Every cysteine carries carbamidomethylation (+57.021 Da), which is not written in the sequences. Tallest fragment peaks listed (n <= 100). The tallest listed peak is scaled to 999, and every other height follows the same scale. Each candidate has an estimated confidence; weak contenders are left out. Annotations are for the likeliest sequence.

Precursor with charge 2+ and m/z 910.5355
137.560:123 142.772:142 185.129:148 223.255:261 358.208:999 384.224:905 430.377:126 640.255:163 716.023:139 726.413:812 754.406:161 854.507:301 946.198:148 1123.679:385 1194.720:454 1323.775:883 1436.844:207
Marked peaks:
  358.208 y4
  726.413 y8
  854.507 y9
  1123.679 y12
  1194.720 y13
  1323.775 y14
  1436.844 y15
  185.129 b2
  384.224 b4
  754.406 b8
Possible identities:
#1 IAAQIEAGIVKPGLTPGGK (99%)
Mods: none
Molecular formula: C82H142N22O24
Monoisotopic mass: 1819.0567 Da
Precursor mass error: -0.2 ppm
Share of listed intensity explained: 83%
Bonds covered: 9 of 18
Source protein: Putative superfamily I DNA and RNA helicase (NVIE_009130, A0A060HHV4)
Protein positions: 828-846
Order not fixed by the main ion series: I1-A2, A3-Q4, I9-V10, P12-T15, P16-K19

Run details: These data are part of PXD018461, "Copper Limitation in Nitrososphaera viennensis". The sample was prepared from Nitrososphaera viennensis EN76. Sample conditions: strain: EN76; material: cells; treatment: copper limitation (TETA chelator); time: 13 days; extract: TRIzol protein extract. The peptides come from proteins digested with trypsin. Run on Q Exactive Plus. The peak lists were processed by MaxQuant, which moves fragments of known charge to their 1+ m/z.